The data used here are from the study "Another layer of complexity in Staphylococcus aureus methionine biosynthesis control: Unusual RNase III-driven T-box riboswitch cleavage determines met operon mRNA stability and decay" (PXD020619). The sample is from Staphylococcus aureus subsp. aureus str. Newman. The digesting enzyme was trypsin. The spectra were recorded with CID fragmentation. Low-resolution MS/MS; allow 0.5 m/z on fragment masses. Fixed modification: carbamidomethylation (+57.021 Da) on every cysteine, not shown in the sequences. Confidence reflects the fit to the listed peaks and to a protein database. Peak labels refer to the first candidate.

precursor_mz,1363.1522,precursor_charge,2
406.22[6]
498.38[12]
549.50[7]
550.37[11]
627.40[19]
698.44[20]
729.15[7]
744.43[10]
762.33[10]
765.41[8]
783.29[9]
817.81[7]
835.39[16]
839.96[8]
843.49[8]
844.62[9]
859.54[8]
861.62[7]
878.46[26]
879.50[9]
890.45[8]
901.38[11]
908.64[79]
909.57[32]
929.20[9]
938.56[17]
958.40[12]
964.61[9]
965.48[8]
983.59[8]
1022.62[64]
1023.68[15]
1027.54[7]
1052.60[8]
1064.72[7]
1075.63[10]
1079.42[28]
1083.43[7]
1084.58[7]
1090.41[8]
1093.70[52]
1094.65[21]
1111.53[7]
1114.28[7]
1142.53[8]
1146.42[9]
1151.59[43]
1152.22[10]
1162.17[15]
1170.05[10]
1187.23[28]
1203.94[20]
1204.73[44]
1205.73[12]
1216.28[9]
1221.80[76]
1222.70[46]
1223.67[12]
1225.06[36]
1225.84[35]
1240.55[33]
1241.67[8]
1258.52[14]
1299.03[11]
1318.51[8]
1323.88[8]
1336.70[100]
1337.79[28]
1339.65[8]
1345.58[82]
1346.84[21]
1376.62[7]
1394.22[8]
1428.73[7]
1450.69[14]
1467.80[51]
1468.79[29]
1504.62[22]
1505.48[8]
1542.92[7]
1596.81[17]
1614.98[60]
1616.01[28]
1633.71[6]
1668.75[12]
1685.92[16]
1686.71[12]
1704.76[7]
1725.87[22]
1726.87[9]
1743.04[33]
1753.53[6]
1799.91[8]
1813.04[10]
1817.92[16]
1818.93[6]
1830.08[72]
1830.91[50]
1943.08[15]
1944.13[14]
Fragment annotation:
| m/z | ion |
|---|---|
| 406.22 | b3-18 |
| 498.38 | y4 |
| 550.37 | b5-18 |
| 627.40 | y5 or a6 |
| 698.44 | y6 |
| 765.41 | b7-18 |
| 783.29 | b7 |
| 878.46 | b8-18 |
| 908.64 | y8 |
| 909.57 | y8 isotope |
| 983.59 | b9 |
| 1022.62 | y9 |
| 1023.68 | y9 isotope |
| 1075.63 | y10-18 |
| 1083.43 | a10 |
| 1093.70 | y10 |
| 1111.53 | b10 |
| 1114.28 | y20-18^2 |
| 1151.59 | y21^2 |
| 1204.73 | y11-17 |
| 1205.73 | y11-17 isotope |
| 1221.80 | y11 |
| 1222.70 | y11 isotope |
| 1225.06 | y22^2 |
| 1240.55 | b11-18 |
| 1258.52 | b11 |
| 1299.03 | y23^2 |
| 1336.70 | y12 |
| 1337.79 | y12 isotope |
| 1467.80 | y13 |
| 1468.79 | y13 isotope |
| 1504.62 | b13 |
| 1505.48 | b13 isotope |
| 1596.81 | y14-18 |
| 1614.98 | y14 |
| 1616.01 | y14 isotope |
| 1685.92 | b15-18 |
| 1725.87 | y15-17 |
| 1726.87 | y15-17 isotope |
| 1743.04 | y15 |
| 1799.91 | b16-18 |
| 1813.04 | y16-17 |
| 1817.92 | b16 |
| 1818.93 | b16 isotope |
| 1830.08 | y16 |
| 1830.91 | y16 isotope |
| 1943.08 | y17 |
| 1944.13 | y17 isotope |
Top candidate: EFFGSSQLSQFMDQANPLAELTHK
Assignment confidence: 0.99
Alternatives: -
Formula: C121H181N31O39S | Calculated monoisotopic mass: 2724.2854 Da | Error: +1.6 ppm | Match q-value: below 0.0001 | Taxon: Staphylococcus aureus | Precursor neutral mass: 2724.290 Da | Stretches of unproven order: G4-Q7, P17-L18, A19-E20, L21-K24